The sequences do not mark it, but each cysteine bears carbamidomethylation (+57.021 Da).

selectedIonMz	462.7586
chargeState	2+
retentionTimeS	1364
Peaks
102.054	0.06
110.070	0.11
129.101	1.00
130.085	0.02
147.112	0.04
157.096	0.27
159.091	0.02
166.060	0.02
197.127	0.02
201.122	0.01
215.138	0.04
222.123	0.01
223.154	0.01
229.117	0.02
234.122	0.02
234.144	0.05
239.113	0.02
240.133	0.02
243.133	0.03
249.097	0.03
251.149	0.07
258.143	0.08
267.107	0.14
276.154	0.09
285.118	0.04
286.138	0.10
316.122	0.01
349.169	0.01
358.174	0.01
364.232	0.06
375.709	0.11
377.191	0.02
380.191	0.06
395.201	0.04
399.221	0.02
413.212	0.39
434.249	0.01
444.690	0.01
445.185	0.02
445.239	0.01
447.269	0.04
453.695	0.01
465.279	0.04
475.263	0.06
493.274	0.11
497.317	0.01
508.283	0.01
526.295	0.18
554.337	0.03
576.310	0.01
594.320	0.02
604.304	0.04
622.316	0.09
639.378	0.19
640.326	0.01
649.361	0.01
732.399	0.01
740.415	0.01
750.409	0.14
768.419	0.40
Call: GVELIHEK, probability 99%
Modifications: none; Elemental formula: C41H69N11O13; Theoretical neutral mass: 923.5076 Da; Share of listed intensity explained: 85%; Order not shown by the fragments: none
Peak assignments: y1 = 147.112; y2 = 276.154; y3 = 413.212; y4 = 526.295; y5 = 639.378; y6 = 768.419; y7++ = 434.249; b2 = 157.096; b3 = 286.138; b4 = 399.221; b6 = 649.361; y1-NH3 = 130.085; y3-H2O = 395.201; y4-H2O = 508.283; y6-H2O = 750.409; y6-H2O++ = 375.709; a2 = 129.101; a3 = 258.143; int. VE-CO = 201.122; int. EL-CO = 215.138; int. IH-CO = 223.154; int. VE = 229.117; int. HE-CO = 239.113; int. EL = 243.133; int. HE-H2O = 249.097; int. IH = 251.149; int. HE = 267.107; int. LIH = 364.232; int. IHE = 380.191; int. ELIH = 493.274; immonium E = 102.054; immonium H = 110.070

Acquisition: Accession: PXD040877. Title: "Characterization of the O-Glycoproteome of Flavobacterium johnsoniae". The sample was sourced from Flavobacterium johnsoniae UW101. Sample details: strain: UW101; material: soluble fraction; extract: SDS-PAGE gel bands, trypsin digest. Enzyme: trypsin. Data acquired on Orbitrap Fusion Lumos.